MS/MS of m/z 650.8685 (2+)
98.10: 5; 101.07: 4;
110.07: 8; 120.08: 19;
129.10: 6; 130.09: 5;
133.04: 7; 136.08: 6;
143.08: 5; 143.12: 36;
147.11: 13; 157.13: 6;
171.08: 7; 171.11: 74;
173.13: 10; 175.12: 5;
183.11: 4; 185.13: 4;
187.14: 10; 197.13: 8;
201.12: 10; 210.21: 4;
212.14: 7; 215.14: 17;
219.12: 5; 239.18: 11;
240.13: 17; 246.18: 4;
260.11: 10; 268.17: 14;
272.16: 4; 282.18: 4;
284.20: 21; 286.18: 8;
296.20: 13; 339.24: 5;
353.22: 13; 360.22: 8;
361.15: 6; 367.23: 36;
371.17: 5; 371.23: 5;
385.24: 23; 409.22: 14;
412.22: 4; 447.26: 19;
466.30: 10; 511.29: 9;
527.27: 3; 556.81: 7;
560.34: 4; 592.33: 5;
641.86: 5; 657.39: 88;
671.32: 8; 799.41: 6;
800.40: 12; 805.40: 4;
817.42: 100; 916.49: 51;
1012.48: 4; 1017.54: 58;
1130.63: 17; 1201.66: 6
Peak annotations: y1 (147.11); y2 (246.18); y3 (360.22); y4 (447.26); y5 (560.34); y6 (657.39); y7 (817.42); y7++ (409.22); y8 (916.49); y9 (1017.54); y10 (1130.63); y11 (1201.66); b2 (171.11); b3 (284.20); b4 (385.24); y1-H2O (129.10); y1-NH3 (130.09); y7-H2O (799.41); y7-NH3 (800.40); y10-H2O++ (556.81); y11-H2O++ (592.33); b4-H2O (367.23); b5-H2O (466.30); a2 (143.12); p-H2O++ (641.86); int. AL-CO (157.13); int. TV-CO (173.13); int. TV-H2O (183.11); int. AL (185.13); int. LT-CO (187.14); int. LT-H2O (197.13); int. TV (201.12); int. LT (215.14); int. VC[+57.0215] (260.11); int. ALT-H2O (268.17); int. ALT (286.18); int. TVC[+57.0215] (361.15); int. C[+57.0215]PL (371.17); int. PLSN (412.22); int. PLSNV (511.29); C(cam) immonium (133.04)
Candidates: {"VALTVC[+57.0215]PLSNVK": "99%"}
Modifications: carbamidomethylation on C6
Chemical formula: C57H101N15O17S
Mass error: +0.3 ppm
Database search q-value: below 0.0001
Protein match: Adenine deaminase (H16_A1014, Q0KCW5)
Species: Cupriavidus necator
Observed mass: 1299.722 Da

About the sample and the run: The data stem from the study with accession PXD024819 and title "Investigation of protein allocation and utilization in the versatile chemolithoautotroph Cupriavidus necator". The sample material stems from Cupriavidus necator H16. Experimental condition: strain: H16 (DSM 428); genome: GCA_000009285.2; material: whole cells; setting: chemostat steady state; medium: minimal medium, ammonium limitation (fructose carbon source); dilution rate: 0.25 per hour. The digest was prepared with trypsin. Acquired on Q Exactive HF with HCD.